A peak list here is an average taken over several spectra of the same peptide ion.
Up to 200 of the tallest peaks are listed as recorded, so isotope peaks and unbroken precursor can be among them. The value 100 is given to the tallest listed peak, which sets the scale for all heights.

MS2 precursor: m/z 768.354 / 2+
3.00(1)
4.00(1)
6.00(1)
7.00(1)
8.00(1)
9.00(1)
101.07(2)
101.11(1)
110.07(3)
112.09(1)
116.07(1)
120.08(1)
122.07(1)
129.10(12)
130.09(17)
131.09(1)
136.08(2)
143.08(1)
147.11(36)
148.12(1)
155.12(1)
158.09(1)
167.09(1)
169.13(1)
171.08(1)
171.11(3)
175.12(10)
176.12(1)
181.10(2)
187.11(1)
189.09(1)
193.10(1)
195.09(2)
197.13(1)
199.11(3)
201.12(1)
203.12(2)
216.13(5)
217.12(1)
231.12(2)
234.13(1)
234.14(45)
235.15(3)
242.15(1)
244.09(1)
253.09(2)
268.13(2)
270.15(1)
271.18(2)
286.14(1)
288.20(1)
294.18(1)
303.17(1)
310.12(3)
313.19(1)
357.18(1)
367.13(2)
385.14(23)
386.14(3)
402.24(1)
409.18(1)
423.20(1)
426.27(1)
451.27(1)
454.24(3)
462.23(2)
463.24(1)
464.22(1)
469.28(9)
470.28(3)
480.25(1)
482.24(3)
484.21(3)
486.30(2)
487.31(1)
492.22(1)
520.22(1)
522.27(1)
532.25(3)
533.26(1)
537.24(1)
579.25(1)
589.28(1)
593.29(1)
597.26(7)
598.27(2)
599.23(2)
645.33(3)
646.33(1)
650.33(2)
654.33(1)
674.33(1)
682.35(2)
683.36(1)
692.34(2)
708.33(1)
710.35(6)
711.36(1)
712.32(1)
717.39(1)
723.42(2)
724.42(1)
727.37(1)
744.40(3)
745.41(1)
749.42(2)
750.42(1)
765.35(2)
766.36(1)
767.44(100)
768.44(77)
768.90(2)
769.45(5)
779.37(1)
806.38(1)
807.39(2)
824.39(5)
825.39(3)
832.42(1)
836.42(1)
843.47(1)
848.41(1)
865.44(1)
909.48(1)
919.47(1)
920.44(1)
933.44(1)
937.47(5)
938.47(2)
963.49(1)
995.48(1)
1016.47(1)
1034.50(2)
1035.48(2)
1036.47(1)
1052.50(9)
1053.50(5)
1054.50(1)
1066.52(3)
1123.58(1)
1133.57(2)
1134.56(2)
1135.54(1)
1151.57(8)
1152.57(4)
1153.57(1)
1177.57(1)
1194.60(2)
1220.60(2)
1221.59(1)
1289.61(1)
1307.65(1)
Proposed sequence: STVGHDLNLDVC(+47.98)SK, 0.99
PTMs: trioxidation on C12 | Elemental formula: C61H102N18O26S | Intensity explained: 45%
What each peak is:
101.11 Imm-K
110.07 Imm-H
129.10 y1-H2O
130.09 y1-NH3
131.09 y1-NH3+i
147.11 y1
148.12 y1+i
167.09 int GH-CO
171.08 b2-H2O
189.09 b2
195.09 int GH
201.12 int TV
216.13 y2-H2O
217.12 y2-NH3
234.14 y2
235.15 y2+i
253.09 int HD
270.15 b3-H2O
310.12 int GHD
367.13 y3-H2O
385.14 y3
386.14 y3+i
409.18 int VGHD
423.20 int GHDL
454.24 a5
464.22 b5-H2O
482.24 b5
484.21 y4
579.25 b6-H2O
597.26 b6
598.27 b6+i
599.23 y5
682.35 a7
683.36 a7+i
692.34 b7-H2O
710.35 b7
711.36 b7+i
712.32 y6
806.38 b8-H2O
824.39 b8
825.39 b8+i
909.48 a9
919.47 b9-H2O
920.44 b9-NH3
937.47 b9
938.47 b9+i
1034.50 b10-H2O
1035.48 b10-NH3
1036.47 b10-NH3+i
1052.50 b10
1053.50 b10+i
1054.50 b10+2i
1123.58 a11
1151.57 b11
1152.57 b11+i
1153.57 b11+2i

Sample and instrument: Sample from Escherichia coli. Fragmentation used: HCD.